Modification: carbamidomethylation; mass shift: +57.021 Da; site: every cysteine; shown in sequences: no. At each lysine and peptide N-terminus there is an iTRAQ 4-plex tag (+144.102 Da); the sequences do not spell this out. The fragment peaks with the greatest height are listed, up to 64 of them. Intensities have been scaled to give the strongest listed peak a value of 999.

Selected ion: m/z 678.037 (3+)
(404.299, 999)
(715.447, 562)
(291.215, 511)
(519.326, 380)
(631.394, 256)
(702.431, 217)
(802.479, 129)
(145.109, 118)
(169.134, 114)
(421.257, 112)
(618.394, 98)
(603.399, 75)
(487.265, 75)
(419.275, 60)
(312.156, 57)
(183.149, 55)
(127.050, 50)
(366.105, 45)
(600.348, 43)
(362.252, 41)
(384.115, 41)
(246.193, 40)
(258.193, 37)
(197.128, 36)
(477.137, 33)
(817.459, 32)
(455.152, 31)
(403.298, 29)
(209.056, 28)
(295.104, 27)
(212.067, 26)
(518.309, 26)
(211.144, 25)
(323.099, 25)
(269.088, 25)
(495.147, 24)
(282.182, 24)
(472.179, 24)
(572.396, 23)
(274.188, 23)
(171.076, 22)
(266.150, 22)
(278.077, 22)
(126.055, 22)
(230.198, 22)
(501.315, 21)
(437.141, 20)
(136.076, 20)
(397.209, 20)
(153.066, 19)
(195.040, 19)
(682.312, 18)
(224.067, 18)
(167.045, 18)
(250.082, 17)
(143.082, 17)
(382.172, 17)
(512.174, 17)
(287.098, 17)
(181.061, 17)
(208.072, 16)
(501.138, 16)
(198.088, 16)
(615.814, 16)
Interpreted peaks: y_2 at 404.299, y_5 at 715.447, y_1 at 291.215, y_3 at 519.326, b_4 at 631.394, b_5 at 702.431, y_6 at 802.479, tag ion at 145.109, internal PV-28 at 169.134, b_2 at 421.257, y_4 at 618.394, a_4 at 603.399, internal PVD at 312.156, internal PI-28 at 183.149, b_1 at 258.193, internal PV at 197.128, b_6 at 817.459, b_3 at 518.309, internal PI at 211.144, internal PIA at 282.182, y_1-17 at 274.188, a_1 at 230.198, y_3-18 at 501.315, imm(Y) at 136.076, internal PIAN[Deamidated] at 397.209, internal N[Deamidated]GN at 287.098
Call: LYPIAN[Deamidated]GNNQSPVDIK (95%)
Modified residues: deamidation on N6
Molecular formula: C85[13C]6H146N22[15N]2O28
Matched intensity: 79%
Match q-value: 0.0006
Source protein: Carbonic anhydrase 1 (CA1, P00915)
Residues: 20-35
Species: Homo sapiens

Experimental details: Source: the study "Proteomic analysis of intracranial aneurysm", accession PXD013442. Biological source: Homo sapiens. Digested with trypsin. These are HCD spectra acquired on LTQ Orbitrap.